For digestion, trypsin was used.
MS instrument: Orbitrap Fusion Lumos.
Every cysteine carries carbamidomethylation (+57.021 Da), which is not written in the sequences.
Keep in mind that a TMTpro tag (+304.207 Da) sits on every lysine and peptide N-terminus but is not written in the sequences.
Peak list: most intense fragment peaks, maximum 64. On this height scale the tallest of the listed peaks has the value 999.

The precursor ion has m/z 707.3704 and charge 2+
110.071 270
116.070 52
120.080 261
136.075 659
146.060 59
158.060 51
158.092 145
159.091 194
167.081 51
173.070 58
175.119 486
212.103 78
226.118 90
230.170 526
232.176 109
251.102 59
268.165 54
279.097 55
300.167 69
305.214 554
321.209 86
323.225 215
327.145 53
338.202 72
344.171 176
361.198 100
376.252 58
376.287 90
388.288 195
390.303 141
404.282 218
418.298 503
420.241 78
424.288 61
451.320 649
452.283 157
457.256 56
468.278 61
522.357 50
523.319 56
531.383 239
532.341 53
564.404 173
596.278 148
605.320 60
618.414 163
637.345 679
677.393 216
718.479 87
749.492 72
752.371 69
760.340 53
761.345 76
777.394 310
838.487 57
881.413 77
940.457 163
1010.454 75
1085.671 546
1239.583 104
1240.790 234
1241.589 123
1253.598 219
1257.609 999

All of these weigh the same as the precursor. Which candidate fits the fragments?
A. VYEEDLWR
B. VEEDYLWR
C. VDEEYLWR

Choose B, VEEDYLWR. Matches among the b and y ions: 5 for A, 9 for B and 7 for C.

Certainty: confident
Matched peaks:
- 175.119: y1
- 361.198: y2
- 637.345: y4
- 752.371: y5
- 881.413: y6
- 1010.454: y7
- 404.282: b1
- 777.394: b4
- 940.457: b5
- 158.092: y1-NH3
- 344.171: y2-NH3
- 457.256: y3-NH3
- 376.287: a1
- 136.075: imm. Y
- 159.091: imm. W
- 305.214: cleaved tag